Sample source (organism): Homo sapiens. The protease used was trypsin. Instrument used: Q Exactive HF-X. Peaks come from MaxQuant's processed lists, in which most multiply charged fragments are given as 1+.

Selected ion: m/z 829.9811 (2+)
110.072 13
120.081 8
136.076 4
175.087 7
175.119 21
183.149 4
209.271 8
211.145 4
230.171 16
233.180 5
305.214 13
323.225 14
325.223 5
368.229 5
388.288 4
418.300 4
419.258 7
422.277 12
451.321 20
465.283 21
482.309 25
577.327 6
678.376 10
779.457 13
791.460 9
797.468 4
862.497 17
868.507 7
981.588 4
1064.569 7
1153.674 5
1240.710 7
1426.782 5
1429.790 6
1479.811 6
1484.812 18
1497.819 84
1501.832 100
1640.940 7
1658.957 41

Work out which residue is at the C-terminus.
Arginine (R).

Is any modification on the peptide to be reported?
Yes, this peptide carries a TMTpro tag on the N-terminus and oxidation on W7.

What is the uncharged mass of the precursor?
The m/z less the proton mass (1.00728), all multiplied by 2, is 1657.948 Da.

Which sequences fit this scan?
1. (tmtpro)-NSATLAW(ox)LPPLR 90%

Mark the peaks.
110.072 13 ?
120.081 8 ?
136.076 4 ?
175.087 7 ?
175.119 21 y1
183.149 4 ?
209.271 8 ?
211.145 4 ?
230.171 16 ?
233.180 5 ?
305.214 13 whole tag
323.225 14 ?
325.223 5 ?
368.229 5 y3-NH3
388.288 4 ?
418.300 4 ?
419.258 7 b1
422.277 12 ?
451.321 20 ?
465.283 21 y4-NH3
482.309 25 y4
577.327 6 b3
678.376 10 b4
779.457 13 ?
791.460 9 b5
797.468 4 y6
862.497 17 b6
868.507 7 y7
981.588 4 y8
1064.569 7 b7
1153.674 5 y10
1240.710 7 y11
1426.782 5 ?
1429.790 6 ?
1479.811 6 ?
1484.812 18 ?
1497.819 84 ?
1501.832 100 ?
1640.940 7 ?
1658.957 41 parent

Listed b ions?
b1, b3, b4, b5, b6 and b7.

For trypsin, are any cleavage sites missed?
Missed cleavages: none.